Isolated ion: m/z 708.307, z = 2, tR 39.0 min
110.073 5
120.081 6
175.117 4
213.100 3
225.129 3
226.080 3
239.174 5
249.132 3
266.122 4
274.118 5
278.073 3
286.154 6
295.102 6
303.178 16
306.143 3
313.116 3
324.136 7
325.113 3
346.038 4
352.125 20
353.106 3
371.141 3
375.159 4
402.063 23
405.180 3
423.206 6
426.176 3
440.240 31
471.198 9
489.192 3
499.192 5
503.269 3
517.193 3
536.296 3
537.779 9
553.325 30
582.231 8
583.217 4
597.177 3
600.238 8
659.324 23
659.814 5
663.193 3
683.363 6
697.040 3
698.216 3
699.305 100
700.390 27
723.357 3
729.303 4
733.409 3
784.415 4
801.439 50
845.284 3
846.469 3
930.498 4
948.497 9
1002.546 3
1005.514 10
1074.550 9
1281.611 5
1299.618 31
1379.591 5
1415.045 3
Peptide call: ENS[+79.9663]GFTFLHQR
Reliability: 0.99
Could also be: none close
Calculated mass: 1414.6031 Da
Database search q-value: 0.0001
Residues whose order the peaks leave open: E1-S3
Peak identities:
110.073  H immonium
120.081  F immonium
175.117  y1
226.080  b2-H2O
286.154  y2-NH3
303.178  y2
306.143  internal GFT
313.116  b3-H3PO4
423.206  y3-NH3
440.240  y3
503.269  y8²⁺
536.296  y4-NH3
537.779  y9-H3PO4²⁺
553.325  y4
597.177  b5-H2O
659.324  precursor-H3PO4²⁺
683.363  y5-NH3
698.216  b6-H2O
699.305  precursor-H2O²⁺
700.390  y5
784.415  y6-NH3
801.439  y6
845.284  b7-H2O
930.498  y7-H2O
948.497  y7
1005.514  y8
1074.550  y9-H3PO4

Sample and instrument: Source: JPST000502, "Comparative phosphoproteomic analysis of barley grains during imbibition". Conditions of this sample: organism: Hordeum vulgare; strain: Golden Promise; material: embryo; extract: phosphopeptide enrichment (HAMMOC, titania). Digest: trypsin. Acquisition instrument: TripleTOF 5600.